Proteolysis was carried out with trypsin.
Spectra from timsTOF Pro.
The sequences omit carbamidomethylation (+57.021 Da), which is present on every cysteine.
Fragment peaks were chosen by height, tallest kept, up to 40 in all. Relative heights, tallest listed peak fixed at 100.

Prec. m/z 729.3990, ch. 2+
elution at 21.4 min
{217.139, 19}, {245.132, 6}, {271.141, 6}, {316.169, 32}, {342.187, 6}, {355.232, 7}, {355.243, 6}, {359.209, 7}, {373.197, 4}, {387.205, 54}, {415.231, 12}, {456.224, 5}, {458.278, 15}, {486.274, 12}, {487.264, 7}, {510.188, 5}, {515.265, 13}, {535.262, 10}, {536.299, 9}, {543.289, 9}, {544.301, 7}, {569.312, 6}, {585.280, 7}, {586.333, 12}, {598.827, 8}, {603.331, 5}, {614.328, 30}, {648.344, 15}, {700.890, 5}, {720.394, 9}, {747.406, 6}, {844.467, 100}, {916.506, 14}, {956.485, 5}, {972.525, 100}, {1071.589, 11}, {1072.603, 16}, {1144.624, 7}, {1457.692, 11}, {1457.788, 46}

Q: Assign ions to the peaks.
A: 217.139 = a2; 245.132 = b2; 316.169 = b3; 355.232 = LAAV internal; 359.209 = a4; 387.205 = b4; 458.278 = a5; 486.274 = b5; 535.262 = y4; 536.299 = y10²⁺; 543.289 = b6; 586.333 = a7; 598.827 = y12-NH3²⁺; 614.328 = b7; 648.344 = y5; 720.394 = precursor-H2O²⁺; 747.406 = y6; 844.467 = y7; 972.525 = y9; 1071.589 = y10; 1457.788 = precursor

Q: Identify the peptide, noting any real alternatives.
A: MLAAVGAPVLSLCR
Confidence in the match: 0.99